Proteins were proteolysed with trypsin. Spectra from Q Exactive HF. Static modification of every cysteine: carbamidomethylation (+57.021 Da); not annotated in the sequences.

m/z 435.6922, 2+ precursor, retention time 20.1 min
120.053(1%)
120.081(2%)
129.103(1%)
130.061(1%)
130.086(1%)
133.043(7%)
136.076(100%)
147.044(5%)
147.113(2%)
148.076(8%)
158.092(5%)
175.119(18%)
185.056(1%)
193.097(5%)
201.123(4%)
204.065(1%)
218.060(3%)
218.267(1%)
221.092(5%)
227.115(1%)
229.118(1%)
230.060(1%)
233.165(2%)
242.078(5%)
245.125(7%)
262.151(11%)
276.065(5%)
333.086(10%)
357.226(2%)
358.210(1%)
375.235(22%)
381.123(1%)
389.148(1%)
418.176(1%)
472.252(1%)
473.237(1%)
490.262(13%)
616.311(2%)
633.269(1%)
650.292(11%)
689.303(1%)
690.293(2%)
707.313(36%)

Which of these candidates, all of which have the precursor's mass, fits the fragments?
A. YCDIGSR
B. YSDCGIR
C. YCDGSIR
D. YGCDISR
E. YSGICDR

Option D: YGCDISR.

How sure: high, 99%
Interpreted peaks: 133.04 imm C(cam), 136.08 imm Y, 158.09 y1-NH3, 175.12 y1, 193.10 a2, 201.12 int IS, 218.06 int GC, 221.09 b2, 229.12 int DI, 245.13 y2-NH3, 262.15 y2, 276.07 int CD, 333.09 int GCD, 357.23 y3-H2O, 358.21 y3-NH3, 375.24 y3, 381.12 b3, 389.15 int CDI, 472.25 y4-H2O, 473.24 y4-NH3, 490.26 y4, 633.27 y5-NH3, 650.29 y5, 689.30 y6-H2O, 690.29 y6-NH3, 707.31 y6